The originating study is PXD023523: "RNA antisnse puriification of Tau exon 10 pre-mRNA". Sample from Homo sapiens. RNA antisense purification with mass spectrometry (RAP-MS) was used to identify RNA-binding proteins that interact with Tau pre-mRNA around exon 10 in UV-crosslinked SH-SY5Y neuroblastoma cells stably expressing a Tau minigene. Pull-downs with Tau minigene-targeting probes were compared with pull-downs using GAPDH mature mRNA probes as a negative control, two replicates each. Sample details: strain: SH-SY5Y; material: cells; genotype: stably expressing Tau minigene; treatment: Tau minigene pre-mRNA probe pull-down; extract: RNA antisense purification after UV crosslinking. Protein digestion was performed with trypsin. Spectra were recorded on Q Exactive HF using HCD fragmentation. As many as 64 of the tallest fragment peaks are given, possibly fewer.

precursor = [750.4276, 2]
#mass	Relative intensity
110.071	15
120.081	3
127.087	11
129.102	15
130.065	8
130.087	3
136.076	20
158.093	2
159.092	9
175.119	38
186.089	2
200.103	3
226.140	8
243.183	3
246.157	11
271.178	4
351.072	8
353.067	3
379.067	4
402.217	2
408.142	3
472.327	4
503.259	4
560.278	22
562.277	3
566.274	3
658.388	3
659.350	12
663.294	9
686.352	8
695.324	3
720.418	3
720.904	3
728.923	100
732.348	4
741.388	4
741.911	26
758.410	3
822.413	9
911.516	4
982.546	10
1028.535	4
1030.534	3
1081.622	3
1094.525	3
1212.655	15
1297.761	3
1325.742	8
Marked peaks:
175.119  y1 +R
472.327  y4 +IAI
658.388  y6 +GE
271.178  b2 +K[Carbamyl]V
402.217  b3 +M
1028.535  b9
1212.655  b11 +IA
1325.742  b12 +I
158.093  y1-NH3
911.516  y8-NH3
982.546  y9-NH3
1081.622  y10-NH3
243.183  a2
741.911  precursor-NH3(2+)
ID: K[Carbamyl]VMVANRGEIAIR
Reliability: good
PTMs: carbamylation on K1 | Chemical formula: C63H114N22O18S | Theoretical neutral mass: 1498.8402 Da | Precursor error: +0.3 ppm | Explained intensity: 28% | Bonds covered: 6 of 12 | Organism: Homo sapiens | Stretches of unproven order: K1-V2, V4-R7, G8-E9, I10-A11